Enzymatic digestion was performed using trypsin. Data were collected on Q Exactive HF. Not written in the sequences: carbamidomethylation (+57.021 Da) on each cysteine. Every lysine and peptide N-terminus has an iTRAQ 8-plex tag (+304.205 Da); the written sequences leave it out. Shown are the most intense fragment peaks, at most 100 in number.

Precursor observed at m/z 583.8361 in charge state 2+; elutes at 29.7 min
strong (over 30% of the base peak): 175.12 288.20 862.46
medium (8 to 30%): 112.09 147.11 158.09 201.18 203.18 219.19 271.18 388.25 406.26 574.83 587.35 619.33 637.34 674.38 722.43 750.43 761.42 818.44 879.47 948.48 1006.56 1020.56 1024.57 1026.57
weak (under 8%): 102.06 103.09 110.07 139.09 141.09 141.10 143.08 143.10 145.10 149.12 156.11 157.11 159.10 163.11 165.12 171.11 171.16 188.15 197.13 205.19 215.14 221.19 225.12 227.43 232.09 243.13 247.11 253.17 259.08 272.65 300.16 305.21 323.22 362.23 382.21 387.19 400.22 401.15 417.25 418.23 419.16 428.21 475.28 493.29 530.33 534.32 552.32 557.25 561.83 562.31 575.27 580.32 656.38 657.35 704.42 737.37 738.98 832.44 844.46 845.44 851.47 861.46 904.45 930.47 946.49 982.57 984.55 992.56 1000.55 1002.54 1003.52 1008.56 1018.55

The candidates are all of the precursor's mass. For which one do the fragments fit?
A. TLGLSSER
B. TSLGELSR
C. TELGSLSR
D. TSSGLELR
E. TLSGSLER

D.

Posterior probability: 0.99
Identified fragments: 175.12 -> y1 | 288.20 -> y2 | 417.25 -> y3 | 530.33 -> y4 | 587.35 -> y5 | 674.38 -> y6 | 761.42 -> y7 | 406.26 -> b1 | 493.29 -> b2 | 580.32 -> b3 | 637.34 -> b4 | 750.43 -> b5 | 879.47 -> b6 | 992.56 -> b7 | 157.11 -> y1-H2O | 158.09 -> y1-NH3 | 271.18 -> y2-NH3 | 400.22 -> y3-NH3 | 656.38 -> y6-H2O | 657.35 -> y6-NH3 | 475.28 -> b2-H2O | 562.31 -> b3-H2O | 619.33 -> b4-H2O | 861.46 -> b6-H2O | 552.32 -> a3 | 722.43 -> a5 | 574.83 -> precursor-H2O^2 | 171.11 -> internal GL | 215.14 -> internal LE-CO | 225.12 -> internal LE-H2O | 232.09 -> internal SSG | 243.13 -> internal LE | 300.16 -> internal GLE | 102.06 -> immonium E | 112.09 -> immonium R-NH3 | 305.21 -> tag ion